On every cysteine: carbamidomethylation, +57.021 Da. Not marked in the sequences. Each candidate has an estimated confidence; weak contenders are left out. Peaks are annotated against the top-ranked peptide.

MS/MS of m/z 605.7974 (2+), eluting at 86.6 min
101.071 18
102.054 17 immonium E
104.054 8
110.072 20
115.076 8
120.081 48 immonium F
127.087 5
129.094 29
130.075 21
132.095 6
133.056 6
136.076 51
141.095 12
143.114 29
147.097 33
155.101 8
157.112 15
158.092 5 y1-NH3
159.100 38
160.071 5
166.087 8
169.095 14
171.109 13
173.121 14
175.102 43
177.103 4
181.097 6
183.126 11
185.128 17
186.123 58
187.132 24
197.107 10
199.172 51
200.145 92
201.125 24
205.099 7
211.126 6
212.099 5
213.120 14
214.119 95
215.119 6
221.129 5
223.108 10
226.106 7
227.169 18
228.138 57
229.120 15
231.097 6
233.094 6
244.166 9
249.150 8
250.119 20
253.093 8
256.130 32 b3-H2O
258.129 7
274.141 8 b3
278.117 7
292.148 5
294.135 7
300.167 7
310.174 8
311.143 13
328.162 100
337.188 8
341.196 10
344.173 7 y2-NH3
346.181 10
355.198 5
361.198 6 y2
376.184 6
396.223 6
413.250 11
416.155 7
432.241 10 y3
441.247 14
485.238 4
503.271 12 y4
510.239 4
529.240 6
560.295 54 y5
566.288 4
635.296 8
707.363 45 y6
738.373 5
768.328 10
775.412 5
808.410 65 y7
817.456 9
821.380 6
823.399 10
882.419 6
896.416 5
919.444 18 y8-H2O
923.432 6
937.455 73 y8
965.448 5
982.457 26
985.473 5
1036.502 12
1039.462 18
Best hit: SSVETFGAAWR
Assignment confidence: 0.99
Molecular formula: C54H79N15O17 | Mass error: +2.0 ppm | Intensity explained: 22% | Protein match: IgGFc-binding protein (FCGBP, Q9Y6R7) | Position in protein: 5006-5016 | Taxon: Homo sapiens | Neutral mass: 1209.580 Da | Cleavage: one end was not made by the enzyme

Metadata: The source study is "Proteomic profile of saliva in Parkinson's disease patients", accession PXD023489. Sample origin: Homo sapiens. Conditions of this sample: material: saliva. The protease used was trypsin. Tandem mass spectra were obtained on Q Exactive.